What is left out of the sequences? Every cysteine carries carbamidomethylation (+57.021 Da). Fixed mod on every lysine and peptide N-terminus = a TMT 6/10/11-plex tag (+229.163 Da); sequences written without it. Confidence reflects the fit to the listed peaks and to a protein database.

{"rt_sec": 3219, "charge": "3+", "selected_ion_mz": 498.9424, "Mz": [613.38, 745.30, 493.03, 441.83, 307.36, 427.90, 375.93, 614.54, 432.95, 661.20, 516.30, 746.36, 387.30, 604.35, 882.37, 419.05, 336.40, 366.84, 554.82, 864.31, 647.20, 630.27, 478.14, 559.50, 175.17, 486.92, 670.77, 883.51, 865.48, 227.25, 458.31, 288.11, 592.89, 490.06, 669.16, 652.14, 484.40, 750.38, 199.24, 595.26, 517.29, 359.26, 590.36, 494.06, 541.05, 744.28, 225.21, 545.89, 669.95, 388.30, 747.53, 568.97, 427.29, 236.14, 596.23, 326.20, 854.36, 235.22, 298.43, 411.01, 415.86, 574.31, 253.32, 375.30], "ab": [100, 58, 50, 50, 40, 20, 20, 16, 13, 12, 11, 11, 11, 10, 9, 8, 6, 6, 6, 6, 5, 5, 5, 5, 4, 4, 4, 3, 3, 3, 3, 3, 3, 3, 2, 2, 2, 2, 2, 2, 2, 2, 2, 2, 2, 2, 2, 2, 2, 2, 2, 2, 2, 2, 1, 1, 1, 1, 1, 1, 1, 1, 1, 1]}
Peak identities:
* 175.17 = y1
* 288.11 = y2
* 307.36 = y5^2
* 375.93 = y6^2
* 387.30 = y3
* 388.30 = y3 isotope
* 432.95 = b6-H2O^2 or y7^2
* 441.83 = b6^2
* 458.31 = b2
* 493.03 = precursor-H2O^3
* 516.30 = y4
* 517.29 = y4 isotope
* 554.82 = b8^2
* 559.50 = b3
* 604.35 = b9^2
* 613.38 = y5
* 614.54 = y5 isotope
* 630.27 = b4
* 661.20 = b10^2
* 745.30 = b5
* 746.36 = b5 isotope
* 750.38 = y6
* 882.37 = b6
* 883.51 = b6 isotope
Ranking:
1. EVTADHPEVIR - firm, 99%
Intensity explained: 79%
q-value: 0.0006
Measured neutral mass: 1493.805 Da
Termini: one end was not made by the enzyme

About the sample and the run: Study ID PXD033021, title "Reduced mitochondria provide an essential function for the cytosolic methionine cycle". Species of origin: Paratrimastix pyriformis. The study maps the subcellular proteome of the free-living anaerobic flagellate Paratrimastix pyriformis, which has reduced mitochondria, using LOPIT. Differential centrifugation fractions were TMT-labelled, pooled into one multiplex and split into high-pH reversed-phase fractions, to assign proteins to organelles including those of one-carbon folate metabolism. Conditions of this sample: material: cells; tmt channels: differential centrifugation subcellular fractions (LOPIT). Protease used: trypsin. The instrument in this experiment was Orbitrap Fusion; ions were fragmented by CID. Fragment m/z values are accurate only to about 0.5.